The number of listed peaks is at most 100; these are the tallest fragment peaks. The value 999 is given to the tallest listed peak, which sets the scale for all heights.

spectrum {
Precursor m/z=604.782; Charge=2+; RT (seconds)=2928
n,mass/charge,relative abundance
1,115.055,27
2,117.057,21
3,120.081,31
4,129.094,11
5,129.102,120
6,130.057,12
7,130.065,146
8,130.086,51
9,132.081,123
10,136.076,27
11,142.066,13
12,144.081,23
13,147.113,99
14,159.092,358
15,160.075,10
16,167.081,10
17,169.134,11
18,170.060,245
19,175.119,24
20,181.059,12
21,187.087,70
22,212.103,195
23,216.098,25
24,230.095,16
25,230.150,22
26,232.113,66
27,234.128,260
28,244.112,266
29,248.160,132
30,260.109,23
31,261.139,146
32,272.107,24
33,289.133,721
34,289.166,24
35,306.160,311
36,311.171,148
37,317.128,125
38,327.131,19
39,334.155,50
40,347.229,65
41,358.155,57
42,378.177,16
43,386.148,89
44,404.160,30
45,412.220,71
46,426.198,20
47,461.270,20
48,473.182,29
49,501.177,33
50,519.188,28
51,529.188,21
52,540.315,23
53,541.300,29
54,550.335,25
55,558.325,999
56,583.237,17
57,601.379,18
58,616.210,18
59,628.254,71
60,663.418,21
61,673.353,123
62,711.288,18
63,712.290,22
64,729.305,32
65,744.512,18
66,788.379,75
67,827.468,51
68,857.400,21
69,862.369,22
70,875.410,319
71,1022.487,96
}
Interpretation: WFSDDPNVTK
Posterior probability: 99%
Other candidates: none close
Intensity explained: 52%
Backbone bonds with an ion: 9 of 9
Protein's organism: Homo sapiens
Observed mass: 1207.549 Da
Residues whose order the peaks leave open: none
Assigned peaks: 558.325 (y5), 159.092 (imm(W)), 875.410 (y8), 306.160 (a2), 212.103 (internal PN), 311.171 (internal PNV), 248.160 (y2), 673.353 (y6), 129.102 (y1-H2O), 147.113 (y1), 1022.487 (y9), 788.379 (y7), 412.220 (internal PNVT), 347.229 (y3), 130.086 (y1-NH3), 334.155 (b2), 120.081 (imm(F)), 541.300 (y5-NH3), 540.315 (y5-H2O), 230.150 (y2-H2O), 857.400 (y8-H2O), 426.198 (internal DPNV), 461.270 (y4), 327.131 (internal DPN)

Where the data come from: The material is from Homo sapiens. Fragmentation type: HCD.